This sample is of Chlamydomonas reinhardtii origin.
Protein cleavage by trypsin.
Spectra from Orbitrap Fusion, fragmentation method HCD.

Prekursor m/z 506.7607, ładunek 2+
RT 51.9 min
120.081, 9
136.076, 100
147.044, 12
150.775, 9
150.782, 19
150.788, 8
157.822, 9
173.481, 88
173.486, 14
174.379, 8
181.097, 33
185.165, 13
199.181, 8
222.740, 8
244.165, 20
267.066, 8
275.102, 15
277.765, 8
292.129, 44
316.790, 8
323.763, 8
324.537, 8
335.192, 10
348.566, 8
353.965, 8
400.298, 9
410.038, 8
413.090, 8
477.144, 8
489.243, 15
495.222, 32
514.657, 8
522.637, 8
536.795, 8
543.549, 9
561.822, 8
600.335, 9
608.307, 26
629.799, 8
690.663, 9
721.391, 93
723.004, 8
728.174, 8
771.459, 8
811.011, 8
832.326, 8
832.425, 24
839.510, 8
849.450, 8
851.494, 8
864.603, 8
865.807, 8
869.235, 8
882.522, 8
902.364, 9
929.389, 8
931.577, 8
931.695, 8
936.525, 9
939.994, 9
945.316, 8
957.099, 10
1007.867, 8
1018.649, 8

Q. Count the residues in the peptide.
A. 8 residues long.

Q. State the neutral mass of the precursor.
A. Mass (neutral) 1011.507 Da, computed as (m/z − 1.00728) × 2.

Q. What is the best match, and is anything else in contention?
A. {"YQLLC(+57.02)STK": "99%"}

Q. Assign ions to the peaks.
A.
  335.192 y3
  495.222 y4
  608.307 y5
  721.391 y6
  849.450 y7
  292.129 b2
  832.425 y7-NH3
  275.102 b2-NH3
  136.076 imm. Y

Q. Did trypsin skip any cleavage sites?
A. Count: 0.